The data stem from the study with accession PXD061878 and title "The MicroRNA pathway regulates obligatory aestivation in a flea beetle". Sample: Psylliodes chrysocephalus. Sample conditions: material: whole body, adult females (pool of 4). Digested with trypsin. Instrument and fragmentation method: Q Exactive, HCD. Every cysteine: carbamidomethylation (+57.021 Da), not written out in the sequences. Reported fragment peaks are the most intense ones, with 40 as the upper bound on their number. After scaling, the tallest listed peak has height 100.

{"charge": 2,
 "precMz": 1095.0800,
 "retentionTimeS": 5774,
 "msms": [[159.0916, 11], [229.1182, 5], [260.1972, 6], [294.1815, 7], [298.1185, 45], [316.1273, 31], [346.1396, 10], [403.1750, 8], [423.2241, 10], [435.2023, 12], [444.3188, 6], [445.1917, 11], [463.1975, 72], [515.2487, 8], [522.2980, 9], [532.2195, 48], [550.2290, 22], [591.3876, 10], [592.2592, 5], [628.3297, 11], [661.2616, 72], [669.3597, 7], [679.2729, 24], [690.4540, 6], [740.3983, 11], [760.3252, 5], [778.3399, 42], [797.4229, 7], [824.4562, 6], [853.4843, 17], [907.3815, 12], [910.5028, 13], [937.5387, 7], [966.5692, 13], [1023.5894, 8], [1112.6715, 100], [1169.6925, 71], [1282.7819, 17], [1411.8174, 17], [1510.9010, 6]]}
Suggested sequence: [Acetyl]-SWFSEVELGPPVEVFALIK (99%)
Modified residues: acetylation on the N-terminus
Matched intensity: 83%
Backbone bonds with an ion: 12 of 18
From protein: Aspartate aminotransferase (PSYICH_LOCUS5373, A0A9P0CRM2)
Protein positions: 2-20
Neutral mass: 2188.145 Da
Peak assignments:
- 260.20: y2
- 444.32: y4
- 591.39: y5
- 690.45: y6
- 1112.67: y10
- 1169.69: y11
- 1282.78: y12
- 1411.82: y13
- 1510.90: y14
- 316.13: b2
- 463.20: b3
- 550.23: b4
- 679.27: b5
- 778.34: b6
- 907.38: b7
- 298.12: b2-H2O
- 445.19: b3-H2O
- 532.22: b4-H2O
- 661.26: b5-H2O
- 760.33: b6-H2O
- 435.20: a3
- 229.12: internal EV
- 294.18: internal PPV
- 423.22: internal PPVE
- 669.36: internal PPVEVF
- 159.09: imm. W